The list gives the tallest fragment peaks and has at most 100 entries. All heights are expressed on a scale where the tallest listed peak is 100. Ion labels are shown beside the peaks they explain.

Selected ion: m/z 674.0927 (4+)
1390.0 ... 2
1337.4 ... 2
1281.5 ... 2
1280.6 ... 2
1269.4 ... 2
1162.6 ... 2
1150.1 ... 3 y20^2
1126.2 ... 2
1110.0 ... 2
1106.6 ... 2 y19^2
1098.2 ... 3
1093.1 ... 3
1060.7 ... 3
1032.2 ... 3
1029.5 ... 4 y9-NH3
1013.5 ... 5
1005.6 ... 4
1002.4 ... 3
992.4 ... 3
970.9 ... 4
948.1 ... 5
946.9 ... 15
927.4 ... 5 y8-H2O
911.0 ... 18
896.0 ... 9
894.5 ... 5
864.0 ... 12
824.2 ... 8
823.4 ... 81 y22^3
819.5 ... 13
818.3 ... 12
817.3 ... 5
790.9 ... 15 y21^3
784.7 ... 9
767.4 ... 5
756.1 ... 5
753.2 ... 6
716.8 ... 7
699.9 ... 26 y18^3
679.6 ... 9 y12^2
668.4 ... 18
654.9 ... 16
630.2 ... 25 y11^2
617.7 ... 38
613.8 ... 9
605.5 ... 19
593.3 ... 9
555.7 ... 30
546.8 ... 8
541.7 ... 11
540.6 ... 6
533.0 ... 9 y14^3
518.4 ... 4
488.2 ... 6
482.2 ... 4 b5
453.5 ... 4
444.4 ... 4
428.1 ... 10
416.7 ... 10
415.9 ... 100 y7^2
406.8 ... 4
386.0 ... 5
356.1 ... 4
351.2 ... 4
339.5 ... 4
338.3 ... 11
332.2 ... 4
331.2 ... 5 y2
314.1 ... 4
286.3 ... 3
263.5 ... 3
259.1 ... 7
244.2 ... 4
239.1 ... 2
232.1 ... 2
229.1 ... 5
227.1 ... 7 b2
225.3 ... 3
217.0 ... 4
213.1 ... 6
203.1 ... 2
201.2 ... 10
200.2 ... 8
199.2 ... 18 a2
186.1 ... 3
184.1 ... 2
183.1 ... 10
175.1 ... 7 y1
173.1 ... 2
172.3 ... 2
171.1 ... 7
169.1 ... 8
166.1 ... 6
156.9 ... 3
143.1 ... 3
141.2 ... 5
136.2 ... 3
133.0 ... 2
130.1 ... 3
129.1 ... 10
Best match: LLPASDERSETHVVITDPTDGERR (confidence 0.99)
Modifications: none
Chemical formula: C112H185N35O42
Calculated monoisotopic mass: 2692.3416 Da
Bonds covered: 11 of 23
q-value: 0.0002
Source protein: Phosphoenolpyruvate transferase (fbiA, A0QTG2)
Taxon: Mycolicibacterium smegmatis
Precursor neutral mass: 2692.342 Da
Order not shown by the fragments: E7-E10, T11-H12, V14-D17, P18-E22

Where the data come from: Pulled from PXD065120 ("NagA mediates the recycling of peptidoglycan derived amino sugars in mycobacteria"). This sample is of Mycolicibacterium smegmatis origin. Sample conditions: material: whole cells; medium: Middlebrook 7H9; time: mid-exponential phase (OD600 0.8); genotype: wild type. The proteins underwent trypsin digestion. For these measurements the instrument was Orbitrap Fusion. Fragments were measured at unit resolution, so match them within 0.5 m/z.